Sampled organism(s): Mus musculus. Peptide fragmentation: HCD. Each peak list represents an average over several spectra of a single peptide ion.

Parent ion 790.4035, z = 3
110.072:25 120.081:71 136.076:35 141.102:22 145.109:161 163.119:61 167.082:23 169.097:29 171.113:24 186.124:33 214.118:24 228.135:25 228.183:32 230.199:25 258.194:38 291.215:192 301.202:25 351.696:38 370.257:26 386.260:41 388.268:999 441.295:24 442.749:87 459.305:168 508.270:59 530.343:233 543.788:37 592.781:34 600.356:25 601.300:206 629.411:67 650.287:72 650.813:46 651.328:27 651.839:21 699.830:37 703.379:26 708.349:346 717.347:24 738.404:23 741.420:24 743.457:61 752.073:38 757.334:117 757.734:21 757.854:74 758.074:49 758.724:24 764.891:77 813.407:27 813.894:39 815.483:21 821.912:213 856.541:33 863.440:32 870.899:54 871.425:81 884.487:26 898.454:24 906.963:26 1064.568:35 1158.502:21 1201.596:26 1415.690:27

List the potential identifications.
(itraq4)-IGAC(cam)RIS(ph)MADVDLNVAAPK(itraq4)
Est. probability: 99%

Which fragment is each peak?
141.102 is internal AP-CO; 145.109 is intact tag; 169.097 is internal AP; 171.113 is internal VA; 186.124 is y2-NH3++; 214.118 is internal NV; 228.135 is internal LN; 230.199 is a1; 258.194 is b1; 291.215 is y1; 351.696 is b5++; 370.257 is y2-H2O; 386.260 is b3; 388.268 is y2; 441.295 is y3-H2O; 442.749 is b7-H3PO4++; 459.305 is y3; 508.270 is b8-H3PO4++; 530.343 is y4; 543.788 is b9-H3PO4++; 592.781 is b9++; 601.300 is b10-H3PO4++; 629.411 is y5; 650.287 is b10++; 699.830 is b11++; 708.349 is b12-H3PO4++; 743.457 is y6; 757.334 is b12++; 757.734 is p-H3PO4+++; 758.074 is p-H3PO4+++ isotope; 764.891 is b13-H3PO4++; 813.894 is b13++; 815.483 is b6; 821.912 is b14-H3PO4++; 856.541 is y7; 870.899 is b14++; 884.487 is b7-H3PO4; 906.963 is b16-H3PO4++; 1201.596 is b10-H3PO4; 1415.690 is b12-H3PO4

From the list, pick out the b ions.
b1, b3, b5, b6, b9, b10, b11, b12, b13 and b14.

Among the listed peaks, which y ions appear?
y1, y2, y3, y4, y5, y6 and y7.

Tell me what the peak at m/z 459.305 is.
What appears at m/z 459.305 is y3, namely the last 3 residues (APK), charge 1+.